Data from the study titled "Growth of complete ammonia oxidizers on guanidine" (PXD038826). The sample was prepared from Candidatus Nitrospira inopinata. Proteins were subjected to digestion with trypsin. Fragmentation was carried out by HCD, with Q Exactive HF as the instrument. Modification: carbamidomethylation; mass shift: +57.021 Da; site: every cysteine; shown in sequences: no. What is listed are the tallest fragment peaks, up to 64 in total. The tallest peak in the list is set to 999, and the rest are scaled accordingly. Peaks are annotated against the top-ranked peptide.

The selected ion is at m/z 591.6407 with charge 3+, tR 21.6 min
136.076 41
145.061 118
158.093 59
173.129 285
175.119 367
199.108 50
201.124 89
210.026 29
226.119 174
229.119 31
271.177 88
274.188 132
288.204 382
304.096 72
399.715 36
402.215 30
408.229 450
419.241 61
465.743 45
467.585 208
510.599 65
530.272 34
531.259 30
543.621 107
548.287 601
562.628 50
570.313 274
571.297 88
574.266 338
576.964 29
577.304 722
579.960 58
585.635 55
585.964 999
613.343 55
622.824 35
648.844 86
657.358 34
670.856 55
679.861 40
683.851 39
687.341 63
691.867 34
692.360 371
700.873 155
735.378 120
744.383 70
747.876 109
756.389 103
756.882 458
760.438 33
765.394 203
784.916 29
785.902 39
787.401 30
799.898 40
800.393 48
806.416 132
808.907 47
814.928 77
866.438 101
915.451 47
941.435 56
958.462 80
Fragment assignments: b1 (145.06), y1-NH3 (158.09), internal SL-CO (173.13), y1 (175.12), internal SL (201.12), b2-H2O (226.12), internal VE (229.12), y7-NH3++ (399.72), y7++ (408.23), y8++ (465.74), y12+++ (467.59), y13+++ (510.60), y14+++ (543.62), prec-H2O+++ (585.64), prec-NH3+++ (585.96), y5-NH3 (613.34), y11-NH3++ (648.84), y11++ (657.36), y12-H2O++ (691.87), y12-NH3++ (692.36), y12++ (700.87), b13++ (735.38), y13-H2O++ (756.39), y13-NH3++ (756.88), y13++ (765.39), b14++ (799.90), b14++ isotope (800.39), y14-NH3++ (806.42), y14++ (814.93), b8-NH3 (941.44), b8 (958.46)
Best match: (carb)-TVESLNRDNAGLRER
Confidence: 0.90
Modified residues: carbamylation on the N-terminus
Monoisotopic mass: 1771.8925 Da
Precursor error: +4.4 ppm
Share of listed intensity explained: 57%
Cleavages seen: 8 of 14
Protein: Putative Cell division protein DivIVA (NITINOP_0285, A0A0S4KPI1)
Organism: Candidatus Nitrospira
Observed mass: 1771.900 Da
Residues whose order the peaks leave open: L5-R7, N9-R13